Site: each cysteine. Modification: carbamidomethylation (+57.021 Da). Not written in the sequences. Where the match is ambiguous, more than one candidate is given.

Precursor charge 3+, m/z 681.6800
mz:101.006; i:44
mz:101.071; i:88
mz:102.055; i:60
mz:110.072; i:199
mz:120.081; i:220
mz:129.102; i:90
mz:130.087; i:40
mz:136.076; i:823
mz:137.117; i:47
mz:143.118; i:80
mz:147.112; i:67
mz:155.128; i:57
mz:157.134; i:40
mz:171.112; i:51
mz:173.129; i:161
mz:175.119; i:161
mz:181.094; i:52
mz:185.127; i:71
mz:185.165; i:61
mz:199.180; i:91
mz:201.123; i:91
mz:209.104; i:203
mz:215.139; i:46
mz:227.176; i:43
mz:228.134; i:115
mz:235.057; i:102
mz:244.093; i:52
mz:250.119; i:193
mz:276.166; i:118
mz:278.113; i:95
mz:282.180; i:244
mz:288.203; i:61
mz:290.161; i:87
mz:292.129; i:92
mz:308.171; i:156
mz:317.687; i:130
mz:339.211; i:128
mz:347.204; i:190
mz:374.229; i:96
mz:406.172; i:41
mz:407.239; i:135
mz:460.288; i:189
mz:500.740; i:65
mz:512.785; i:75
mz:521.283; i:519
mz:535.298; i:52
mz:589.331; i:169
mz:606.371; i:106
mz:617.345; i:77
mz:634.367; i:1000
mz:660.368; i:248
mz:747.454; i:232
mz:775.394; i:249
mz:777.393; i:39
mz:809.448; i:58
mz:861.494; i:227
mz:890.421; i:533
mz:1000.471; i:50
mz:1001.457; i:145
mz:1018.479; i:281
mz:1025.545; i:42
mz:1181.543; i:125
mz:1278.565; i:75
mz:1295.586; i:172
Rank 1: HAVVNLINYQDDAELATR selected as M+1
Posterior probability: 0.90
Other possibilities: nothing close
Formula: C88H140N26O30; Monoisotopic mass: 2041.0229 Da; Intensity explained: 82%; Protein's organism: Homo sapiens; Measured neutral mass: 2042.018 Da (M+1 peak)
Identified fragments: immonium Q = 101.071; immonium E = 102.055; immonium H = 110.072; immonium Y = 136.076; internal AV-28 = 143.118; internal LA-28 = 157.134; internal AV = 171.112; y1 = 175.119; internal LA = 185.127; internal LI-28 = 199.180; b2 = 209.104; internal LI = 227.176; internal NL = 228.134; internal QD = 244.093; internal NY-28 = 250.119; y2 = 276.166; internal NY = 278.113; b3-18 = 290.161; internal YQ = 292.129; b3 = 308.171; b6(2+) = 317.687; y3 = 347.204; b7(2+) = 374.229; internal NYQ = 406.172; b4 = 407.239; y4 = 460.288; y9-18(2+) = 500.740; b9(2+) = 512.785; b5 = 521.283; y5 = 589.331; a6 = 606.371; b6-17 = 617.345; b6 = 634.367; y6 = 660.368; b7 = 747.454; y7 = 775.394; b8 = 861.494; y8 = 890.421; y9-18 = 1000.471; y9-17 = 1001.457; y9 = 1018.479; y10 = 1181.543; y11-17 = 1278.565; y11 = 1295.586

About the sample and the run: The sample is from Homo sapiens. Sample details: material: prostate tissue, FFPE radical prostatectomy; method: Super-SILAC spike-in standard, Q Exactive; extract: whole cell protein extract, FASP digest, SAX fractionation. The peptides come from proteins digested with trypsin. The spectra were recorded with HCD fragmentation.